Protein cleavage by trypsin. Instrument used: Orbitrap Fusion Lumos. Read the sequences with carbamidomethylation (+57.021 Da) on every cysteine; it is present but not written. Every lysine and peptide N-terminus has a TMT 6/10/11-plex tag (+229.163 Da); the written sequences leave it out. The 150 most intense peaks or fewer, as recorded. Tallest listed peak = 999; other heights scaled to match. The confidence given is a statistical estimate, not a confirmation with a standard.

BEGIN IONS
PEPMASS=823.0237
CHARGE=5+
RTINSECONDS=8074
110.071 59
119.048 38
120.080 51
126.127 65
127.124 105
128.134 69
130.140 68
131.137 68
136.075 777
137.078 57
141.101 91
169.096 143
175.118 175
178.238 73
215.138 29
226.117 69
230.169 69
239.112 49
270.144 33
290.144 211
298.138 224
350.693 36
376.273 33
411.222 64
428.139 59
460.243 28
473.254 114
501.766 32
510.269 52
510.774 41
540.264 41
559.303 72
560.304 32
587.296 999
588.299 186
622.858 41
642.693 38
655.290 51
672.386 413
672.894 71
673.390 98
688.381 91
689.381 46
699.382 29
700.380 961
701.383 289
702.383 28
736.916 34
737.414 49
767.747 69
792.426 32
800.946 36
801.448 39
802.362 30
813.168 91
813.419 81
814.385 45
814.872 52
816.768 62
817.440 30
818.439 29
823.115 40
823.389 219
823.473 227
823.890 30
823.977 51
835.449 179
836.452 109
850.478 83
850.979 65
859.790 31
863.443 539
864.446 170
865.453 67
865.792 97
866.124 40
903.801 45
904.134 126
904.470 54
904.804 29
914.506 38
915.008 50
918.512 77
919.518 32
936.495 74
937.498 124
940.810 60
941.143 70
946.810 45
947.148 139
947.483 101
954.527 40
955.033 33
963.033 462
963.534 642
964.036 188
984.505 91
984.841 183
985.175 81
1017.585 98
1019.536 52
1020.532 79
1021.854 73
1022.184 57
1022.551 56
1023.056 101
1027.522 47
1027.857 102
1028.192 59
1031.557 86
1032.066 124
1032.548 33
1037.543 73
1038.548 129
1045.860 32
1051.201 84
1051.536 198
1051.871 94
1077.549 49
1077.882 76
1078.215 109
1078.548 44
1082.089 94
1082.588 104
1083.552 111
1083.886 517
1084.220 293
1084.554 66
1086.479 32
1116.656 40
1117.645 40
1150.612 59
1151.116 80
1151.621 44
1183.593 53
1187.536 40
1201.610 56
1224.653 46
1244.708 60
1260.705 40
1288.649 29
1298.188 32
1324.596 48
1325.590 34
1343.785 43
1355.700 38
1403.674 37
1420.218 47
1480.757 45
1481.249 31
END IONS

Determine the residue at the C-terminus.
Arginine (R)

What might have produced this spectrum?
1. GGENIYPAELEDFFHTHPQVQEVQVVGVKDDR [secure, 99%]

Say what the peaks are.
110.071 imm H; 120.080 imm F; 126.127 tag reporter; 127.124 tag reporter; 128.134 tag reporter; 130.140 tag reporter; 131.137 tag reporter; 136.075 imm Y; 137.078 imm Y 13C; 141.101 int. PA-CO; 169.096 int. PA; 175.118 y1; 226.117 int. PQ; 230.169 intact tag; 239.112 int. HT; 290.144 y2; 298.138 int. PAE; 411.222 int. PAEL; 473.254 b3; 540.264 int. PAELE; 559.303 a4; 560.304 a4 13C; 587.296 b4; 588.299 b4 13C; 622.858 y9++; 655.290 int. PAELED; 672.386 y10++; 700.380 b5; 701.383 b5 13C; 702.383 b5 13C2; 736.916 y11++; 737.414 y11++ 13C; 792.426 y12-NH3++; 800.946 y12++; 801.448 y12++ 13C; 835.449 a6; 836.452 a6 13C; 850.478 y13++; 850.979 y13++ 13C; 863.443 b6; 864.446 b6 13C; 865.453 b6 13C2; 903.801 y21+++; 904.134 y21+++ 13C; 904.470 y21+++ 13C2; 904.804 y21+++ 13C3; 914.506 y14++; 915.008 y14++ 13C; 918.512 y6; 919.518 y6 13C; 946.810 y22+++; 947.148 y22+++ 13C; 947.483 y22+++ 13C2; 954.527 y15-NH3++; 955.033 y15-NH3++ 13C; 963.033 y15++; 963.534 y15++ 13C; 964.036 y15++ 13C2; 984.505 y23+++; 984.841 y23+++ 13C; 985.175 y23+++ 13C2; 1017.585 y7; 1022.551 y16-H2O++; 1023.056 y16-NH3++; 1027.522 y24+++; 1027.857 y24+++ 13C; 1028.192 y24+++ 13C2; 1031.557 y16++; 1032.066 y16++ 13C; 1051.201 y25+++; 1051.536 y25+++ 13C; 1051.871 y25+++ 13C2; 1082.089 y17++; 1082.588 y17++ 13C; 1083.552 y26+++; 1116.656 y8; 1150.612 y18++; 1151.116 y18++ 13C; 1151.621 y18++ 13C2; 1244.708 y9; 1343.785 y10